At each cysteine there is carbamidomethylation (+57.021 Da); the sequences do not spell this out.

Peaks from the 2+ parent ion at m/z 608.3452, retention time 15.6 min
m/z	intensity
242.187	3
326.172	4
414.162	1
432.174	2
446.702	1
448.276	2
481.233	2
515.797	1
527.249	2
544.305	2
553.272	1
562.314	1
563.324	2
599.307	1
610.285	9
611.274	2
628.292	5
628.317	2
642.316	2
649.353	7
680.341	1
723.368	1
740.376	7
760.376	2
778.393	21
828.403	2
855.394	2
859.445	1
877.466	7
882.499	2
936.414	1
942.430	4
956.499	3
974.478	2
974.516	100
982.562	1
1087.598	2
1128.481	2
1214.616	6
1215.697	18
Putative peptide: KIPVESNTISK
Confidence: highly likely
Calculated mass: 1214.6871 Da; Precursor error: -9.2 ppm; Backbone bonds with an ion: 8 of 10
Annotated peaks:
* 974.516 = y9
* 778.393 = y7
* 1215.697 = precursor
* 877.466 = y8
* 649.353 = y6
* 628.292 = internal PVESNT
* 326.172 = internal PVE
* 956.499 = y9-H2O
* 242.187 = b2
* 544.305 = y10^2
* 448.276 = y4
* 760.376 = y7-H2O
* 527.249 = internal PVESN
* 432.174 = internal ESNT
* 1087.598 = y10
* 982.562 = b9
* 562.314 = y5
* 859.445 = y8-H2O

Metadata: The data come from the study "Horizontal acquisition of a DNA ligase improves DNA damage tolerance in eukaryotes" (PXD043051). The sample analysed here came from Adineta vaga. The sample: material: whole animal soluble protein extract. Digestion of the proteins employed trypsin. MS used: timsTOF Pro.